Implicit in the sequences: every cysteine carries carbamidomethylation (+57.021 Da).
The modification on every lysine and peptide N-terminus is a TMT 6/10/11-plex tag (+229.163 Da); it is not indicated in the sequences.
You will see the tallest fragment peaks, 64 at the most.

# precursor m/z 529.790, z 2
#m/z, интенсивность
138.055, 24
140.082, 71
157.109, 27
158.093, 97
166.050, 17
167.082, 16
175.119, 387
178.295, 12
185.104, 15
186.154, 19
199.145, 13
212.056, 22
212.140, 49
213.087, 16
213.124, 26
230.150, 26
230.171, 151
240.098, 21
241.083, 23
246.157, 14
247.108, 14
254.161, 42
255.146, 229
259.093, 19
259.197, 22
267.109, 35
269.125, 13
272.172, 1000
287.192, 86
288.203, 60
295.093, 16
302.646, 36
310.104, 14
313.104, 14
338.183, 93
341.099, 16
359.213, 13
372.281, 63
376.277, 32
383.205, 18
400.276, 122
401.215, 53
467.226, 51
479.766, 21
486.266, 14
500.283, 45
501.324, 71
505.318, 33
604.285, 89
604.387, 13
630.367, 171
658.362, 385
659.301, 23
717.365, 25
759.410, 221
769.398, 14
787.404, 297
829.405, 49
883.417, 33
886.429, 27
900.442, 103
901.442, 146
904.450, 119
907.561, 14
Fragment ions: {"y1": 175.119, "y2": 272.172, "y3": 401.215, "y5": 659.301, "b1": 287.192, "b2": 400.276, "b4": 658.362, "b5": 787.404, "y1-H2O": 157.109, "y1-NH3": 158.093, "y2-H2O": 254.161, "y2-NH3": 255.146, "y3-H2O": 383.205, "b5-H2O": 769.398, "a1": 259.197, "a2": 372.281, "a3": 501.324, "a4": 630.367, "a5": 759.410, "internal EE-H2O": 241.083, "internal EE": 259.093, "cleaved tag": 230.171}
Suggested sequence: GLEEEPR
Estimated probability: 90%
Calculated monoisotopic mass: 1057.5607 Da | Explained intensity: 70% | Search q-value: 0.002 | Protein: Pleckstrin homology domain containing, family A member 5 (Plekha5, E9Q6H8) | Position in protein: 432-438 | Measured neutral mass: 1057.565 Da

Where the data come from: Derived from Mus musculus. Experimental condition: material: spinal cord, Triton X-100 insoluble fraction; extract: 0.5% Triton X-100 insoluble fraction. The sample was digested using trypsin. Instrument: Orbitrap Fusion Lumos.